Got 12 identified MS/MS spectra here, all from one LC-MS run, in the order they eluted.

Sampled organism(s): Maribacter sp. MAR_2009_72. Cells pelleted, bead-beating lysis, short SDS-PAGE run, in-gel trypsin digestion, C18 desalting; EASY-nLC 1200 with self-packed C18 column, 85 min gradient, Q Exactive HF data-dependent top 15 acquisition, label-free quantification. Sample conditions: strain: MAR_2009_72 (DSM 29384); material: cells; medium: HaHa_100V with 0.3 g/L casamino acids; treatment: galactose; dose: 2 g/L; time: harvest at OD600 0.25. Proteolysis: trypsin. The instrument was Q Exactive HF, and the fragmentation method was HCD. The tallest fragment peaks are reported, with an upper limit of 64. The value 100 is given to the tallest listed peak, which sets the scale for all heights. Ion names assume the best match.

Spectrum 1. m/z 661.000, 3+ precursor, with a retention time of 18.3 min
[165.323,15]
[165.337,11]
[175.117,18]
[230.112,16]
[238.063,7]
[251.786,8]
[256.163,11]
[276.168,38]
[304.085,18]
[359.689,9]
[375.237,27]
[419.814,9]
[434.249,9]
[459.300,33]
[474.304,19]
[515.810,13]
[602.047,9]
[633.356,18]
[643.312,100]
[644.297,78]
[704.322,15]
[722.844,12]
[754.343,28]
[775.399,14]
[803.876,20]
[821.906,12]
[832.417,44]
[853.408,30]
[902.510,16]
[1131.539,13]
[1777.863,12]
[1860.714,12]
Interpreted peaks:
- 276.168: b2
- 359.689: y7++
- 375.237: b3
- 459.300: y4
- 474.304: b4
- 754.343: y15++
- 775.399: y8
- 803.876: y16++
- 832.417: y9
- 853.408: y17++
- 1131.539: y12
Candidate: FKVVTQM[+15.9949]GNQGGSGDGVRK, probability 0.90

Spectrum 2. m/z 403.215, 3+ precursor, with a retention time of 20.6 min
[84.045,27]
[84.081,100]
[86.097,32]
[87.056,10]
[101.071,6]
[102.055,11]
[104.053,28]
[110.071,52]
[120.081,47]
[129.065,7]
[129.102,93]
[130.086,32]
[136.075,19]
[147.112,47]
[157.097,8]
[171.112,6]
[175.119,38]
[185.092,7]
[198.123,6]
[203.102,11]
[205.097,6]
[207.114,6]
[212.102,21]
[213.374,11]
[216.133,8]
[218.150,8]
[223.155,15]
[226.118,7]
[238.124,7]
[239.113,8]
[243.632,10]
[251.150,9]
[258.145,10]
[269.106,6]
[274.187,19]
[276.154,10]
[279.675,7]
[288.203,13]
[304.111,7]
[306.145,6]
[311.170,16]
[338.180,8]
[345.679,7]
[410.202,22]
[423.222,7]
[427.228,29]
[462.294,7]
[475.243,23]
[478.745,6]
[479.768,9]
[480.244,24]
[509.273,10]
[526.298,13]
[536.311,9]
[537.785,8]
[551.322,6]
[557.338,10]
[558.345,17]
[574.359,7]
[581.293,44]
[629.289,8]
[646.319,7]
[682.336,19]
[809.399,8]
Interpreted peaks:
- 84.045: imm. E-H2O
- 84.081: imm. K-NH3
- 87.056: imm. N
- 102.055: imm. E
- 120.081: imm. F
- 129.102: y1-H2O
- 130.086: y1-NH3
- 147.112: y1
- 157.097: b3++
- 198.123: b2-H2O
- 216.133: b2
- 258.145: y2-H2O
- 276.154: y2
- 306.145: internal-TGF
- 311.170: internal-PNV
- 410.202: b4-NH3
- 423.222: y3
- 427.228: b4
- 480.244: y4
- 509.273: b5-NH3
- 526.298: b5
- 581.293: y5
- 682.336: y6
Candidate: KSPNVTTGFEK, probability 0.99

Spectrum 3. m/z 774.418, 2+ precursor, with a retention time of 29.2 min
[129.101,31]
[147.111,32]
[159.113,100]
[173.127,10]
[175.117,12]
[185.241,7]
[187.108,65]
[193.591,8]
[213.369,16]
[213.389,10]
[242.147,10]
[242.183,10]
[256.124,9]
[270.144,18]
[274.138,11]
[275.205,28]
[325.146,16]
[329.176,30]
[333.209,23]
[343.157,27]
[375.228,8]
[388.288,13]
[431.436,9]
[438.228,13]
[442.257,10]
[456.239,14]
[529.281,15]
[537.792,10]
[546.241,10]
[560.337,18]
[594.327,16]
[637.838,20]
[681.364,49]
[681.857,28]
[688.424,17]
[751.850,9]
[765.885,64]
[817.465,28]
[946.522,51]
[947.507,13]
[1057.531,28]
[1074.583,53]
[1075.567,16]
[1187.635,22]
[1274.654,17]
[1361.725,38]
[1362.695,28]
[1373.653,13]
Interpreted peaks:
- 129.101: y1-H2O
- 147.111: y1
- 159.113: a2
- 187.108: b2
- 242.147: internal-LQ
- 242.183: internal-LK
- 274.138: b3
- 275.205: y2
- 343.157: b4-H2O
- 388.288: y3
- 456.239: b5-H2O
- 529.281: y9-NH3++
- 537.792: y9++
- 594.327: y10++
- 681.364: y12++
- 688.424: y6
- 817.465: y7
- 946.522: y8
- 1074.583: y9
- 1361.725: y12
Candidate: SVSSLQEENSVLKK, probability 0.99

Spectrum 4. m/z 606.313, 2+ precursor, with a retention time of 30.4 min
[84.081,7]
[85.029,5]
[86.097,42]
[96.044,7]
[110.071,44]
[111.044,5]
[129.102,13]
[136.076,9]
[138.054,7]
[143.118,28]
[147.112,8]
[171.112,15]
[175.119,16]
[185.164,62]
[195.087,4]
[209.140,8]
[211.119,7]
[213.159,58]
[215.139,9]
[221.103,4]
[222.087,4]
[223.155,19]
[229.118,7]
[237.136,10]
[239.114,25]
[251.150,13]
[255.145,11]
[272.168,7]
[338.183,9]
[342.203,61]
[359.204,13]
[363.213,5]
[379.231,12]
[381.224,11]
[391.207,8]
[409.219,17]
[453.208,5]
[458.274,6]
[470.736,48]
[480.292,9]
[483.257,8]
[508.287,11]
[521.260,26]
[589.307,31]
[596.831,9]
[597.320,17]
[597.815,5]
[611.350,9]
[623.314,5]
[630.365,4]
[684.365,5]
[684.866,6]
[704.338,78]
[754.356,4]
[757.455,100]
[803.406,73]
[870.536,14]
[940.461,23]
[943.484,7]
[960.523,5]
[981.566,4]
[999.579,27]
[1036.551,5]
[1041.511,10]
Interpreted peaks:
- 86.097: imm. L/I
- 110.071: imm. H
- 143.118: a2
- 171.112: b2
- 175.119: y1
- 209.140: internal-HV-CO
- 211.119: internal-TH-CO
- 215.139: internal-IT
- 221.103: internal-TH-H2O
- 237.136: internal-HV
- 239.114: internal-TH
- 255.145: y2-NH3
- 272.168: y2
- 338.183: internal-THV
- 359.204: y3
- 381.224: a4
- 391.207: b4-H2O
- 409.219: b4
- 453.208: internal-THVD
- 458.274: y4
- 470.736: b9++
- 480.292: a5
- 508.287: b5
- 521.260: y9++
- 589.307: y5
- 623.314: b6
- 704.338: y6
- 754.356: b7
- 803.406: y7
- 940.461: b9
- 1041.511: y9
Candidate: GITHVDMVSPR, probability 0.99
Probably mixed in: IVEIPASNLKK [z=2] - y1 147.112, b2 213.159, b3 342.203, y7 757.455, y8 870.536, y9 999.579

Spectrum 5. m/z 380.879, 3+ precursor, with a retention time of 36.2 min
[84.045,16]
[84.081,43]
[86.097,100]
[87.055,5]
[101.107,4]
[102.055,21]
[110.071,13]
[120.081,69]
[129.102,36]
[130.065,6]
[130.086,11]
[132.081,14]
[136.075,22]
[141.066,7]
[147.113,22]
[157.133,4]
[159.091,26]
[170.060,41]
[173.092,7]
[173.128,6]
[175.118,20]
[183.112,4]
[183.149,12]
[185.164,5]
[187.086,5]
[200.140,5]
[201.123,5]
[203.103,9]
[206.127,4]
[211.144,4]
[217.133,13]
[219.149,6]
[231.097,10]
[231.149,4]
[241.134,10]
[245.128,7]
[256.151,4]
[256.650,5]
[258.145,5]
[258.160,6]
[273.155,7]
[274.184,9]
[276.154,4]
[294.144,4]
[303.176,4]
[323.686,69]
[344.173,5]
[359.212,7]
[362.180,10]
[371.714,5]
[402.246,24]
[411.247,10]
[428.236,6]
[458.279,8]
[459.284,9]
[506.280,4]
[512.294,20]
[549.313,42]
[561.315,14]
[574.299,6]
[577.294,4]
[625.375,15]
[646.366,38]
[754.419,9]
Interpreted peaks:
- 84.045: imm. E-H2O
- 86.097: imm. L/I
- 102.055: imm. E
- 110.071: imm. H
- 159.091: imm. W
- 175.118: y1
- 206.127: y3++
- 256.650: y4++
- 258.160: a2
- 274.184: y2
- 359.212: a3
- 411.247: y3
- 428.236: y7++
- 512.294: y4
- 625.375: y5
- 754.419: y6
Candidate: WVTEITHVR, probability 0.99

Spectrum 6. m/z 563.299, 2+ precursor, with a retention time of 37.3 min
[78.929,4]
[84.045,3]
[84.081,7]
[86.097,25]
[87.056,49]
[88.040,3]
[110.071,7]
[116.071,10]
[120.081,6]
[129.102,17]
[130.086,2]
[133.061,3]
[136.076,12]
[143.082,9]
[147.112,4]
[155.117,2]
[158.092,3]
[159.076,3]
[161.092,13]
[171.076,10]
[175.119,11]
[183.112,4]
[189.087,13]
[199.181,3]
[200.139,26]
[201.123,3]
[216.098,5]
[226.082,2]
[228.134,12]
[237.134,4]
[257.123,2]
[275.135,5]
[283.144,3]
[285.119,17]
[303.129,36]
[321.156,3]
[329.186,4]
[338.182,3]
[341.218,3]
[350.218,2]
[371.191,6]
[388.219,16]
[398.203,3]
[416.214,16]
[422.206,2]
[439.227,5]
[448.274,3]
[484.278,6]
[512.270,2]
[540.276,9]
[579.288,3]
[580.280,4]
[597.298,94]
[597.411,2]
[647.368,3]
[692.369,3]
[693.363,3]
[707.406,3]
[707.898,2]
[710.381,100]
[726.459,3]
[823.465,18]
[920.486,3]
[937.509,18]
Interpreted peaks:
- 86.097: imm. L/I
- 87.056: imm. N
- 136.076: imm. Y
- 158.092: y1-NH3
- 159.076: internal-GT
- 161.092: a2
- 171.076: b2-H2O
- 175.119: y1
- 189.087: b2
- 200.139: internal-NI-CO
- 216.098: internal-TN
- 228.134: internal-NI
- 275.135: a3
- 285.119: b3-H2O
- 303.129: b3
- 321.156: y2-NH3
- 338.182: y2
- 341.218: internal-NIL
- 388.219: a4
- 398.203: b4-H2O
- 416.214: b4
- 422.206: y3-NH3
- 439.227: y3
- 512.270: b5-NH3
- 540.276: y4
- 579.288: y5-H2O
- 597.298: y5
- 692.369: y6-H2O
- 710.381: y6
- 823.465: y7
- 920.486: y8-NH3
- 937.509: y8
Candidate: STNILGTTYR, probability 0.99

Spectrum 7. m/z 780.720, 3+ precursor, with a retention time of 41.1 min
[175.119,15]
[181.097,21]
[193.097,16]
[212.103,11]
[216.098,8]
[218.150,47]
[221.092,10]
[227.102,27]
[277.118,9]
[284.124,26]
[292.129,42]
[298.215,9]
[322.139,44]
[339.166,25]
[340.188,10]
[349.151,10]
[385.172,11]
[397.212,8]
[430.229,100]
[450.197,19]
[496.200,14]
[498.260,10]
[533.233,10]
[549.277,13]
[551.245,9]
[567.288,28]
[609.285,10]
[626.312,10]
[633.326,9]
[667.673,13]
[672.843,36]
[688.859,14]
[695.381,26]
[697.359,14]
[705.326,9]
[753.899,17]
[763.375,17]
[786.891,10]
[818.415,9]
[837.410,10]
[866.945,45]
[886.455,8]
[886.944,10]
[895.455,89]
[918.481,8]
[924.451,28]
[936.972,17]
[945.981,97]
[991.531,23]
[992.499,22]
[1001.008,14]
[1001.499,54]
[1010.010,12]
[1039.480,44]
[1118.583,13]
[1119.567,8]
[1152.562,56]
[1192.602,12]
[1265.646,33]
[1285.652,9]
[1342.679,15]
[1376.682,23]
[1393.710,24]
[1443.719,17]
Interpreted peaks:
- 193.097: internal-GY-CO
- 218.150: y2
- 221.092: internal-GY
- 227.102: internal-PE
- 284.124: internal-GPE
- 292.129: internal-YQ
- 322.139: b3
- 340.188: internal-PEI
- 349.151: internal-GYQ
- 385.172: internal-TGPE
- 430.229: y4
- 450.197: b4
- 533.233: b5-H2O
- 549.277: y5-H2O
- 551.245: b5
- 567.288: y5
- 633.326: y11++
- 695.381: y6
- 697.359: y12++
- 753.899: y13++
- 818.415: y14++
- 866.945: y15++
- 886.455: y16-H2O++
- 886.944: y16-NH3++
- 895.455: y16++
- 924.451: y8
- 936.972: y17-H2O++
- 945.981: y17++
- 1001.008: y18-H2O++
- 1001.499: y18-NH3++
- 1010.010: y18++
- 1039.480: y9
- 1152.562: y10
- 1265.646: y11
- 1376.682: y12-NH3
- 1393.710: y12
Candidate: TGYQTGPEIQILDNDKHPDAK, probability 0.99

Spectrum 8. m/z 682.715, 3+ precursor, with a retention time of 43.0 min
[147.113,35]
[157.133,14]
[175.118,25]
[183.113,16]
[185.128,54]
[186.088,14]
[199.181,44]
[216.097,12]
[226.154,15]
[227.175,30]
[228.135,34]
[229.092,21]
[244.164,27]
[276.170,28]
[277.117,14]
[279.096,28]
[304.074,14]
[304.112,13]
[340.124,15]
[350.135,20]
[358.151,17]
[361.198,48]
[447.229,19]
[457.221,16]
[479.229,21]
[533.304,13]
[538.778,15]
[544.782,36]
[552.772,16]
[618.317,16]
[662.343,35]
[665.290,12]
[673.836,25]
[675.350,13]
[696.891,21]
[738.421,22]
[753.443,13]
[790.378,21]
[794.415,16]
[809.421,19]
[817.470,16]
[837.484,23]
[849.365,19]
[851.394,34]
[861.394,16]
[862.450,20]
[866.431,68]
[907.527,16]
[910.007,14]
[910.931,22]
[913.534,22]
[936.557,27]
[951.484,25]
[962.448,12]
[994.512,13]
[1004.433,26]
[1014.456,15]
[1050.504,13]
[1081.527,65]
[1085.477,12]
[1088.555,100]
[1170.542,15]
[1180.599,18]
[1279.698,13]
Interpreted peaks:
- 147.113: y1
- 226.154: y2-H2O
- 228.135: b2
- 244.164: y2
- 361.198: y6-NH3++
- 696.891: y12++
- 738.421: y6
- 753.443: y13++
- 817.470: y14++
- 837.484: y7
- 910.007: y16++
- 936.557: y8
- 1279.698: y11
Candidate: LNNAQLLDEVVVTHQKPK, probability 0.99

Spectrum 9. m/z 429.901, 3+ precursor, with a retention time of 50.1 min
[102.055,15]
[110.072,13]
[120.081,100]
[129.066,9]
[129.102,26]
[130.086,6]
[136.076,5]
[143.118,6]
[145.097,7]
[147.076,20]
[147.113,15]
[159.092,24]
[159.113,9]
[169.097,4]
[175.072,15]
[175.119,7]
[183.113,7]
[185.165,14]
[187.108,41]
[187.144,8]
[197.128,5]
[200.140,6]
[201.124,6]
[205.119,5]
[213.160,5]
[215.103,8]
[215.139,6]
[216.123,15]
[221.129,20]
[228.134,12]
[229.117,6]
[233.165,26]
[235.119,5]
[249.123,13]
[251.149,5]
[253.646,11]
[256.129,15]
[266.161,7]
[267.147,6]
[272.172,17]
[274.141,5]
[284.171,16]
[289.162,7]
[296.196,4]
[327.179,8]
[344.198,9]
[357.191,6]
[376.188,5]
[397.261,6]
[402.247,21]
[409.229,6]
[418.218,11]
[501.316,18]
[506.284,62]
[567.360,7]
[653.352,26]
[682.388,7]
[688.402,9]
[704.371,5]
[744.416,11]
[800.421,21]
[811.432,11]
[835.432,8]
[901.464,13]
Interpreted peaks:
- 110.072: imm. H
- 120.081: imm. F
- 147.076: a2
- 159.113: internal-SV-CO
- 169.097: internal-SV-H2O
- 175.072: b2
- 175.119: y1
- 185.165: internal-VL-CO
- 187.108: internal-SV
- 187.144: internal-LT-CO
- 197.128: internal-LT-H2O
- 205.119: y3++
- 213.160: internal-VL
- 215.139: internal-LT
- 221.129: internal-TF-CO
- 235.119: internal-PH
- 249.123: internal-TF
- 253.646: y4++
- 256.129: b3-H2O
- 272.172: y2
- 274.141: b3
- 327.179: y5++
- 409.229: y3
- 506.284: y4
- 653.352: y5
- 800.421: y6
- 901.464: y7
Candidate: SSVLTFFPHPR, probability 0.99

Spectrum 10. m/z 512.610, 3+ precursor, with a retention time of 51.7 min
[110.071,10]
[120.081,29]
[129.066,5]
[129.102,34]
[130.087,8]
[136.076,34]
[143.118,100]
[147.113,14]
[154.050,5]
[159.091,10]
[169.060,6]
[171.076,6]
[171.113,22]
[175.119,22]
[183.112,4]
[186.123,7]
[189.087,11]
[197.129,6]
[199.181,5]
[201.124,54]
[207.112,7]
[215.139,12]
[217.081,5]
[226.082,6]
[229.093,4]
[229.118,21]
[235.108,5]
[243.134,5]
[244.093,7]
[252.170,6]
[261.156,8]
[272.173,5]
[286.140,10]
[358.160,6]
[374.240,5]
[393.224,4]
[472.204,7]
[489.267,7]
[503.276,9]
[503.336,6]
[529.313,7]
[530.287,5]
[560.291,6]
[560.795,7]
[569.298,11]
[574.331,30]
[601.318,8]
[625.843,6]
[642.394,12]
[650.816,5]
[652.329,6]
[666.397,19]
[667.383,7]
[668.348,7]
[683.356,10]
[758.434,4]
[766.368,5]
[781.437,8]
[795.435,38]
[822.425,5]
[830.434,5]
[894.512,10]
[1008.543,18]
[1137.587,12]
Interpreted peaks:
- 136.076: imm. Y
- 143.118: a2
- 171.113: b2
- 175.119: y1
- 183.112: internal-SL-H2O
- 201.124: internal-SL
- 215.139: internal-IE-CO
- 226.082: internal-EN-H2O
- 229.118: internal-ID
- 243.134: internal-IE
- 244.093: internal-EN
- 252.170: y4++
- 286.140: b3
- 358.160: internal-DIE
- 472.204: internal-DIEN
- 503.336: y4
- 560.291: y9-H2O++
- 560.795: y9-NH3++
- 569.298: y9++
- 625.843: y10++
- 666.397: y5
- 683.356: y11++
- 795.435: y6
- 894.512: y7
- 1008.543: y8
- 1137.587: y9
Candidate: GIDIENVEYSLKR, probability 0.90
Probably mixed in: TKWILGANYDINK [z=3] - y1 147.113, y2 261.156, y3 374.240, y4 489.267, b4 529.313, b5 642.394, y5 652.329, y6 766.368

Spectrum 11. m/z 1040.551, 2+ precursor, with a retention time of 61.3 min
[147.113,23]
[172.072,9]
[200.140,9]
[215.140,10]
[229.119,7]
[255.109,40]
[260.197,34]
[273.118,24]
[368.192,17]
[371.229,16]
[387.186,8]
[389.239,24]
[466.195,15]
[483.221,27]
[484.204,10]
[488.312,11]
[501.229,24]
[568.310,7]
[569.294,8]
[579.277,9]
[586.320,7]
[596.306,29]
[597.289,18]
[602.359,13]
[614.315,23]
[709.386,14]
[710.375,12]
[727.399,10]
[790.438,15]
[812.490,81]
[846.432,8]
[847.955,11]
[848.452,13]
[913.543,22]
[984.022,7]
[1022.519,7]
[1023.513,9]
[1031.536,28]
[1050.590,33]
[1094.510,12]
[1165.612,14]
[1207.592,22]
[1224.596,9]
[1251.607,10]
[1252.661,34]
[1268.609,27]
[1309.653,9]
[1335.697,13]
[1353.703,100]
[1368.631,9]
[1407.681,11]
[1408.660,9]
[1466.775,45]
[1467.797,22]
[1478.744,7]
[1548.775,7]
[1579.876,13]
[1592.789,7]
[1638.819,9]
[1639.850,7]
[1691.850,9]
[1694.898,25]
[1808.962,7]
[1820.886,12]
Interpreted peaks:
- 147.113: y1
- 172.072: b2
- 215.140: internal-TI
- 229.119: internal-ID
- 255.109: b3-H2O
- 260.197: y2
- 273.118: b3
- 368.192: b4-H2O
- 371.229: y3-H2O
- 387.186: internal-GTID
- 389.239: y3
- 483.221: b5-H2O
- 484.204: b5-NH3
- 488.312: y4
- 501.229: b5
- 586.320: a6
- 596.306: b6-H2O
- 597.289: b6-NH3
- 602.359: y5
- 614.315: b6
- 709.386: b7-H2O
- 710.375: b7-NH3
- 727.399: b7
- 790.438: y14++
- 812.490: y7
- 846.432: b16++
- 847.955: y15++
- 848.452: y15++ M+1
- 913.543: y8
- 1031.536: precursor-H2O++
- 1050.590: y9
- 1165.612: y10
- 1251.607: b12-NH3
- 1252.661: y11
- 1268.609: b12
- 1335.697: y12-H2O
- 1353.703: y12
- 1466.775: y13
- 1478.744: b14
- 1579.876: y14
- 1592.789: b15
- 1691.850: b16
- 1694.898: y15
- 1820.886: b17
Candidate: NGTIDLITSDHTPLNVELK, probability 0.99

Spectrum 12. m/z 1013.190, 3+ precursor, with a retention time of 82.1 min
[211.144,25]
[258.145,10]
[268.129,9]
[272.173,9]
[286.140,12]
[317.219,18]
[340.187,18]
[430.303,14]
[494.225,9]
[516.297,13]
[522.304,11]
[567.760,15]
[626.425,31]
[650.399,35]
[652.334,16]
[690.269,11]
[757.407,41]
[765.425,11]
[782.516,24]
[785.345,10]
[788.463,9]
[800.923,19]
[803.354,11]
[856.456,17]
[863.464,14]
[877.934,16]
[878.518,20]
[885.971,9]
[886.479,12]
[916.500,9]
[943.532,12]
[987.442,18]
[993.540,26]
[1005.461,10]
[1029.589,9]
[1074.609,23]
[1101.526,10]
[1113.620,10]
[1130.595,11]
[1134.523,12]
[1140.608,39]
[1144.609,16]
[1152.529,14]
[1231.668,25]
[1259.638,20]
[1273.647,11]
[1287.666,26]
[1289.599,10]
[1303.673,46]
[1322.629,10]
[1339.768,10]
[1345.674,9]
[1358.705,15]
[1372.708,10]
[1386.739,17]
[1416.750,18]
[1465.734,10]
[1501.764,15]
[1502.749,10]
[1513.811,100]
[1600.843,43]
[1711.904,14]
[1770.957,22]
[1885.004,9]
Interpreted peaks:
- 211.144: internal-PI
- 258.145: a3
- 268.129: b3-H2O
- 286.140: b3
- 522.304: y4
- 650.399: y5
- 652.334: y10++
- 757.407: y12++
- 765.425: y6
- 800.923: y13++
- 878.518: y7
- 885.971: y15++
- 886.479: y15++ M+1
- 993.540: y8
- 1140.608: y9
- 1303.673: y10
- 1416.750: y11
- 1513.811: y12
- 1600.843: y13
- 1770.957: y15
Candidate: TPSM[+15.9949]GSDLTTFLGLSPIYFDLDKSFIR, probability 0.90